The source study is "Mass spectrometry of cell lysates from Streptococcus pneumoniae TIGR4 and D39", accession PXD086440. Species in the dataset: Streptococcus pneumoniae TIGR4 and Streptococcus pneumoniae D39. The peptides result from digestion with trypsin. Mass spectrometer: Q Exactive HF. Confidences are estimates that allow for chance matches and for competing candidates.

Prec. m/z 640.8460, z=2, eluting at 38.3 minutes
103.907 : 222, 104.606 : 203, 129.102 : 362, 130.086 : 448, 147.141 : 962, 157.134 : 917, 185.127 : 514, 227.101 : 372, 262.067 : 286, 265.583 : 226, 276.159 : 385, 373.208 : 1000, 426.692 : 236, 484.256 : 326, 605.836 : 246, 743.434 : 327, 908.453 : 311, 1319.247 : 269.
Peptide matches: {"ALESHKIEPEK": "very strong"}
Mods: none
Precursor mass error: +0.2 ppm
Bonds covered: 5 of 10
From protein: Alcohol dehydrogenase, zinc-containing (SPD_1865, A0A0H2ZRI0)
Location: 304-314
Species: Streptococcus pneumoniae
Measured neutral mass: 1279.677 Da
Labelled peaks:
y2: 276.159
y3: 373.208
y6: 743.434
y8(2+): 484.256
b2: 185.127
y1-H2O: 129.102
y1-NH3: 130.086
a2: 157.134
int(EP): 227.101